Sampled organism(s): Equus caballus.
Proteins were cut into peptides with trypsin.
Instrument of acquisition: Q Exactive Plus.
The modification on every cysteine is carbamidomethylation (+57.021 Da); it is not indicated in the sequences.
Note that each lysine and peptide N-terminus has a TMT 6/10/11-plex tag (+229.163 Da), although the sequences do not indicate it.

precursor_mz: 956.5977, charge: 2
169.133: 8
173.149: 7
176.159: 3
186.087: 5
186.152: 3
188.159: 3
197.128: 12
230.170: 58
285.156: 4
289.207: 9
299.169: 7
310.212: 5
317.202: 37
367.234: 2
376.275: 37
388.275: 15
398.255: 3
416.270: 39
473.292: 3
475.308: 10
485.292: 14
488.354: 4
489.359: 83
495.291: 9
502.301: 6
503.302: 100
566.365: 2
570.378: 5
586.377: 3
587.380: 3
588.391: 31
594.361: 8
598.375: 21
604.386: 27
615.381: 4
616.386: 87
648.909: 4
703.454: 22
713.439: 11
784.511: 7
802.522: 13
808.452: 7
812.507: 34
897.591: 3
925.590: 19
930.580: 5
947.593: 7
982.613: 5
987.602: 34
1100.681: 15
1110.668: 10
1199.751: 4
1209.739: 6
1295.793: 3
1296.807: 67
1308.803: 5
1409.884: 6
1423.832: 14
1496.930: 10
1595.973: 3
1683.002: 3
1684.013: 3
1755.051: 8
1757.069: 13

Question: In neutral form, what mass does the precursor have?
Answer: A neutral mass of 1911.181 Da follows from (m/z − 1.00728) × 2.

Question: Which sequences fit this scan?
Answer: SVSLPVIGQVVDLK, secure, 99%

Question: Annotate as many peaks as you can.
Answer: 503.302 = b3+ | 616.386 = b4+ | 489.359 = y2+ | 1296.807 = y10+ | 230.170 = tag ion | 416.270 = b2+ | 376.275 = y1+ | 317.202 = b1+ | 987.602 = y7+ | 812.507 = b6+ | 588.391 = a4+ | 604.386 = y3+ | 703.454 = y4+ | 598.375 = b4-H2O+ | 925.590 = b7+ | 388.275 = a2+ | 1100.681 = y8+ | 485.292 = b3-H2O+ | 1423.832 = b12+ | 802.522 = y5+ | 197.128 = internal PV | 713.439 = b5+ | 475.308 = a3+ | 1496.930 = y12+ | 1110.668 = b9+ | 495.291 = internal PVIGQ | 289.207 = a1+ | 169.133 = internal PV-CO | 594.361 = internal PVIGQV | 299.169 = internal IGQ | 947.593 = precursor-H2O++ | 784.511 = y5-H2O+ | 1409.884 = y11+ | 1209.739 = b10+ | 310.212 = internal LPV | 930.580 = y6+ | 186.087 = internal GQ | 982.613 = b8+ | 1308.803 = b11+ | 285.156 = internal GQV | 1199.751 = y9+ | 648.909 = y10++ | 586.377 = y3-H2O+ | 897.591 = a7+ | 367.234 = internal PVIG

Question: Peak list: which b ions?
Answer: b1, b2, b3, b4, b5, b6, b7, b8, b9, b10, b11 and b12.

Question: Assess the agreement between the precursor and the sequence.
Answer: m/z calculated: 956.5978. Resulting error: -0.1 ppm.

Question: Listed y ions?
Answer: y1, y2, y3, y4, y5, y6, y7, y8, y9, y10, y11 and y12.